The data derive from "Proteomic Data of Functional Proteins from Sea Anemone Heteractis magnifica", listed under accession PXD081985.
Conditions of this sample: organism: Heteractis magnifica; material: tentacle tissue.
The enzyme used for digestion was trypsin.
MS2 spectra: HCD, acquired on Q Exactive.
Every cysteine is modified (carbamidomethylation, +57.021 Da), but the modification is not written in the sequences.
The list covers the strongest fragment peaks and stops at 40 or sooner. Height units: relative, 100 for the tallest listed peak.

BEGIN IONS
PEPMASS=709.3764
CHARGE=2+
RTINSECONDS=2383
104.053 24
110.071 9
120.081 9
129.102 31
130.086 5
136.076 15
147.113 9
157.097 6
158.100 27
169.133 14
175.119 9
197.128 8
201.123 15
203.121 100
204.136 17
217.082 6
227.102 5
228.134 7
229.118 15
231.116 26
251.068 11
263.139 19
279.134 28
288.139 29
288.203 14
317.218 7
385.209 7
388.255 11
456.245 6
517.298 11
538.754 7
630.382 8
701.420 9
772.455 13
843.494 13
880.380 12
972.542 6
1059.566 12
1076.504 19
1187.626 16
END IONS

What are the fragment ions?
147.113 -> y1, 204.136 -> y2, 317.218 -> y3, 388.255 -> y4, 517.298 -> y5, 630.382 -> y6, 701.420 -> y7, 772.455 -> y8, 843.494 -> y9, 972.542 -> y10, 1059.566 -> y11, 1187.626 -> y13, 231.116 -> b2, 288.139 -> b3, 129.102 -> y1-H2O, 130.086 -> y1-NH3, 203.121 -> a2, 157.097 -> VG internal, 217.082 -> SE internal, 228.134 -> VGA internal, 385.209 -> AAIE internal, 104.053 -> immonium M

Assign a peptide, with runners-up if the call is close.
MVGASEAAAIEAIGK
Confidence in the match: strong
Also possible: -